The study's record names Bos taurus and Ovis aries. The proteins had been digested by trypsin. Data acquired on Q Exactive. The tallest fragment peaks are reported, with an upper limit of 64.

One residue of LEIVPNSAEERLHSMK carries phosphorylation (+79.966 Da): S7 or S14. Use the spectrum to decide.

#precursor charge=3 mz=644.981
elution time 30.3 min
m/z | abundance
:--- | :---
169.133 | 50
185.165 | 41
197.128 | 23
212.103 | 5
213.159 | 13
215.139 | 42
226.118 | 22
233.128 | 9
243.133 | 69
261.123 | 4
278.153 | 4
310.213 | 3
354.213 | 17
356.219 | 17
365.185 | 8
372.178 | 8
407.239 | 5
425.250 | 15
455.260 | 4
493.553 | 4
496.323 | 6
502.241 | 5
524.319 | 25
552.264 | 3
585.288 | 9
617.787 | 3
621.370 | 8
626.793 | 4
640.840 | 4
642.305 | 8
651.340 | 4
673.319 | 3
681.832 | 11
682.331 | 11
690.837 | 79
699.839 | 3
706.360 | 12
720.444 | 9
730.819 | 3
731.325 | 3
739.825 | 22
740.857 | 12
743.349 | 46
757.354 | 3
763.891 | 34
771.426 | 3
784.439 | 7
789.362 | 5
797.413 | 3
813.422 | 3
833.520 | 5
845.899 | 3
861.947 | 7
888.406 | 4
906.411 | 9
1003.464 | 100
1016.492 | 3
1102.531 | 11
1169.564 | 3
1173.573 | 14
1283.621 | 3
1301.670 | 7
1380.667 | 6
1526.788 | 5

The site that agrees with y3+ at 365.185, y4+ at 502.241 and y6+ at 771.426 is S7 and not S14. It sits on S7: LEIVPNS[Phospho]AEERLHSMK.

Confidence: confident, 99%
Ion assignments:
* 278.153 = y2+
* 365.185 = y3+
* 502.241 = y4+
* 771.426 = y6+
* 739.825 = y12++
* 789.362 = y13++
* 845.899 = y14++
* 243.133 = b2+
* 356.219 = b3+
* 261.123 = y2-NH3+
* 1169.564 = y10-H3PO4+
* 585.288 = y10-H3PO4++
* 1283.621 = y11-H3PO4+
* 642.305 = y11-H3PO4++
* 1380.667 = y12-H3PO4+
* 690.837 = y12-H3PO4++
* 730.819 = y12-H2O++
* 731.325 = y12-NH3++
* 215.139 = a2+
* 310.213 = internal IVP